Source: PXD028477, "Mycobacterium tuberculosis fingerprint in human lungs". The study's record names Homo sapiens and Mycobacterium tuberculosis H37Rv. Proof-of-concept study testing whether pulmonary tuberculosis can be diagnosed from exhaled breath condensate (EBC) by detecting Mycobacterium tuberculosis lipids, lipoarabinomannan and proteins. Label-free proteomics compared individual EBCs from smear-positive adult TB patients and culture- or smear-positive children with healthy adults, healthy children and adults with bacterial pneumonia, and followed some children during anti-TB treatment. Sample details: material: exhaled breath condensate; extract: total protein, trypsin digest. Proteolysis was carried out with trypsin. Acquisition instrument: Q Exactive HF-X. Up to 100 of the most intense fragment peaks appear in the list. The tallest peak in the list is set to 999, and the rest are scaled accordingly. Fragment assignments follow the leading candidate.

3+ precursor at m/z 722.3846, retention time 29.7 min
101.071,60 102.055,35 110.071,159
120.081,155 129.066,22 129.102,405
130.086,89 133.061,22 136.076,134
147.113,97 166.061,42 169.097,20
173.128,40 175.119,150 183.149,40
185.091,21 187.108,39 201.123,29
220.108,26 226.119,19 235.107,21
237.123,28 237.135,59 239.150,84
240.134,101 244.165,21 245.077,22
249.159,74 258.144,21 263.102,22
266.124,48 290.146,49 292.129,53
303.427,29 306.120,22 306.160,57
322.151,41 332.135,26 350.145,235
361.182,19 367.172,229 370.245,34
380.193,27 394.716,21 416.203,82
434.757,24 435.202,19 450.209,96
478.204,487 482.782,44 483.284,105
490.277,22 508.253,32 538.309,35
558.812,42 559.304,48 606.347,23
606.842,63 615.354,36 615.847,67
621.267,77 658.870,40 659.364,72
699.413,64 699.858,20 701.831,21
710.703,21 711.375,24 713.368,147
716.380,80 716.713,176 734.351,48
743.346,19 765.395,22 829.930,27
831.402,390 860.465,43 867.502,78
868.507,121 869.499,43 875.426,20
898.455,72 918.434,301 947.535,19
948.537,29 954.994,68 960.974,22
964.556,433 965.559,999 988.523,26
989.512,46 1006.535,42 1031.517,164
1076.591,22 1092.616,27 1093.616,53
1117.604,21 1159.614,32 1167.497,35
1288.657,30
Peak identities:
175.119 y1+ +R
306.160 y2+ +M
435.202 y3+ +E
621.267 y5+ +GE
734.351 y6+ +L
831.402 y7+ +P
416.203 y7++
918.434 y8+ +S
1031.517 y9+ +L
1159.614 y10+ +K
1288.657 y11+ +E
829.930 y14++ +ELQ
898.455 y15++ +H
954.994 y16++ +L
370.245 b3+ +QKL
1006.535 b8+
699.858 y12-H2O++
239.150 b2-H2O+
240.134 b2-NH3+
120.081 b2-H2O++
490.277 b4-NH3+
860.465 b7-NH3+
988.523 b8-H2O+
989.512 b8-NH3+
1117.604 b9-NH3+
558.812 b9-H2O++
559.304 b9-NH3++
615.354 b10-H2O++
615.847 b10-NH3++
658.870 b11-H2O++
659.364 b11-NH3++
101.071 a1+
716.380 precursor-H2O+++
716.713 precursor-NH3+++
380.193 internal LHE
508.253 internal HELQ
102.055 immonium E
110.071 immonium H
Sequence: QKLHELQEKLSPLGEEMR, 99%
PTMs: none
Elemental formula: C93H157N27O30S
Precursor error: +0.4 ppm
Backbone bonds with an ion: 13 of 17
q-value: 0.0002
Source protein: Apolipoprotein A-I (APOA1, P02647)
Precursor neutral mass: 2164.132 Da